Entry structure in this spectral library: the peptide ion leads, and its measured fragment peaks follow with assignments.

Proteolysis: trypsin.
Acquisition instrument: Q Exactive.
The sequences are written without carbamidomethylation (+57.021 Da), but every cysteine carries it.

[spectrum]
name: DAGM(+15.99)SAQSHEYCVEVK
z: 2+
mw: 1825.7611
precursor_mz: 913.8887
m/z	relative abundance	label
130.0863	6570	y1-17
147.1128	10000	y1
159.0765	2063	a2
187.0718	2924	b2
244.0929	9039	b3
246.1813	9935	y2
357.2143	2934	y3-18
375.2240	1781	y3
391.1281	2484	b4
531.1847	1607	b6-18
634.3202	2114	y5
797.3906	3533	y6
818.3105	504
926.4315	1879	y7
966.3969	994	b10-64
1063.4948	3438	y8
1129.4504	1104	b11-64
1150.5170	7661	y9
1193.4573	1793	b11
1261.5618	516	y10-17
1278.5724	1874	y10
1349.6227	1207	y11
1353.4790	1782	b12
1436.6460	2923	y12
1517.5985	1688	b14-64
1581.5889	2476	b14
Certainty: high